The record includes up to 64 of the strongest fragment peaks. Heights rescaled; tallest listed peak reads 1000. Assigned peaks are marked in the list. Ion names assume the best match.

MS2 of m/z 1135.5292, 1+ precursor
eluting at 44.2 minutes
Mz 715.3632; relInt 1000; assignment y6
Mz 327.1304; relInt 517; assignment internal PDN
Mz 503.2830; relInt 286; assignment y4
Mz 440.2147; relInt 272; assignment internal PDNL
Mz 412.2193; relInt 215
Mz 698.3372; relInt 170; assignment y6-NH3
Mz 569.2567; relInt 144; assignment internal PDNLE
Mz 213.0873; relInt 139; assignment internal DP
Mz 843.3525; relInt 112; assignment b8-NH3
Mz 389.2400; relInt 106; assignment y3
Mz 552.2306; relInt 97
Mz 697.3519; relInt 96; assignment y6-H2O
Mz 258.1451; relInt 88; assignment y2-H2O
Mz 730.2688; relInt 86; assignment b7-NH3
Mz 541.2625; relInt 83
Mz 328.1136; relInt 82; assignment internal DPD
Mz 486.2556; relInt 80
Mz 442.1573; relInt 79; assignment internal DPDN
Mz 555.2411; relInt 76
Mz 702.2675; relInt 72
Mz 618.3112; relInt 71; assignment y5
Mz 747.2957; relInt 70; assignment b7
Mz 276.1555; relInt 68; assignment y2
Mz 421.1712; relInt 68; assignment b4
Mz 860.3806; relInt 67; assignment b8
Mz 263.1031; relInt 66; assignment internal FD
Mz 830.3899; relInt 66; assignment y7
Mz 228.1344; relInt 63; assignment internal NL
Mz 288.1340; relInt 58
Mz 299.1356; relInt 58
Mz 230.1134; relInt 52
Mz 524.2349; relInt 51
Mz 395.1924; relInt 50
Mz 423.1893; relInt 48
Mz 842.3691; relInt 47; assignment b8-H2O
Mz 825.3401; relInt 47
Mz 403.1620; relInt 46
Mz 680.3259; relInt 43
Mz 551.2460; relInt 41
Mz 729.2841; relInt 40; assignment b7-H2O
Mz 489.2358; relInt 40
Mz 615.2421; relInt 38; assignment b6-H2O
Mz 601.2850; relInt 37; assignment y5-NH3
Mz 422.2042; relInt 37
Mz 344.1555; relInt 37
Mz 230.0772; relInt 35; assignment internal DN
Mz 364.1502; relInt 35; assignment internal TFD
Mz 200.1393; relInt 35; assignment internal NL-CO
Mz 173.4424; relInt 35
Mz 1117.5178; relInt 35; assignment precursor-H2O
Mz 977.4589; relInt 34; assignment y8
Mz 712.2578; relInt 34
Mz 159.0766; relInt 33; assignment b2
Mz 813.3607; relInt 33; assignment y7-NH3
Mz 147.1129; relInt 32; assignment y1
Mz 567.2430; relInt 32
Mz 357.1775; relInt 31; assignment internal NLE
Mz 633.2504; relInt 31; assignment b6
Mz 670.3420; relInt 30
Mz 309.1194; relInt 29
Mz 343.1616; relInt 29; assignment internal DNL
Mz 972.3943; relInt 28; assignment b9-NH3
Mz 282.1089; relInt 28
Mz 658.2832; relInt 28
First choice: GTFDPDNLEK
How sure: 99%
Mods: none
Molecular formula: C49H74N12O19
Mass error: +2.3 ppm
Share of listed intensity explained: 75%
Bond coverage: 8 of 9
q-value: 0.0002
From protein: Large ribosomal subunit protein mL41 (MRPL41, Q8IXM3)
Protein positions: 107-116

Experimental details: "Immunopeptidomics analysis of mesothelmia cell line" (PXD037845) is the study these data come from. The biological source of the sample is Homo sapiens. Digestion enzyme: none used. Instrument: Orbitrap Fusion.